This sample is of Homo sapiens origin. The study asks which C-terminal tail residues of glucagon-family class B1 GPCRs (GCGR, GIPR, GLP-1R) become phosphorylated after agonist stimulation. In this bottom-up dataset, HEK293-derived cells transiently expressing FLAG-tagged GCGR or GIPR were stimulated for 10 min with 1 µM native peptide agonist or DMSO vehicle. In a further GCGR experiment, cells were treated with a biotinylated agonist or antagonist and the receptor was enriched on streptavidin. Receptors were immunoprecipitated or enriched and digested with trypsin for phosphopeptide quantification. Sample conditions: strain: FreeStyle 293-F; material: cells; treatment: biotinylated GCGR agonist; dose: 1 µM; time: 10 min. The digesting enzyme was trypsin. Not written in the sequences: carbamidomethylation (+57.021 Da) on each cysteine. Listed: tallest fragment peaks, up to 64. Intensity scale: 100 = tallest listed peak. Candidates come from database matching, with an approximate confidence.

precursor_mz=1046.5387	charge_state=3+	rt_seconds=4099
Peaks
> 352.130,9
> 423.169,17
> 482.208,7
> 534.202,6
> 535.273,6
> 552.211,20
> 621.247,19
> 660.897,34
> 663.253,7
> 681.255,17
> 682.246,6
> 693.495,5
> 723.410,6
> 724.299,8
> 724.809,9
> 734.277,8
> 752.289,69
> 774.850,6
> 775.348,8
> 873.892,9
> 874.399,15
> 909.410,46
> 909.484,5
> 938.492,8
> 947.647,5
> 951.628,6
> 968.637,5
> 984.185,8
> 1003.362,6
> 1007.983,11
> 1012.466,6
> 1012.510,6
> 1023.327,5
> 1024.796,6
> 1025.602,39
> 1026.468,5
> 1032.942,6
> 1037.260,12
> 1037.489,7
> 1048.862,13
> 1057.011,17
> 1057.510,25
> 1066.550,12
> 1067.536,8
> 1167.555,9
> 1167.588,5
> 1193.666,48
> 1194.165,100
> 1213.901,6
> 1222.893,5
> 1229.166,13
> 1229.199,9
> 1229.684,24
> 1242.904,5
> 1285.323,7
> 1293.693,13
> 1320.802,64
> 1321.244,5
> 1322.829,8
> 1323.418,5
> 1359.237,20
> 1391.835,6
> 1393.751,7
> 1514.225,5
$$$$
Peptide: MGYAEEAPYDAIHVGAAAPVVPQALIDQLK
Certainty: 90%
Modifications: none
Theoretical neutral mass: 3136.5903 Da
Mass error: +1.3 ppm
Backbone bonds with an ion: 9 of 29
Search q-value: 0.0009
Organism: Homo sapiens
Neutral mass: 3136.594 Da
Order not shown by the fragments: M1-Y3, P8-H13, V14-A17, P19-V21, P22-K30
Identified fragments:
ion	m/z
b3+	352.13
b4+	423.17
b5-H2O+	534.20
b5+	552.21
y12++	660.90
b6-H2O+	663.25
b6+	681.26
y14-NH3++	723.41
a7+	724.30
b13++	724.81
b7-H2O+	734.28
b7+	752.29
b17++	873.89
b17++ isotope	874.40
b18++	909.41
y9+	1025.60
b21++	1057.01
b21++ isotope	1057.51
y23++	1193.67
y23++ isotope	1194.17
y24++	1229.17
y25++	1293.69
y12+	1320.80
y13+	1391.84
y27++	1393.75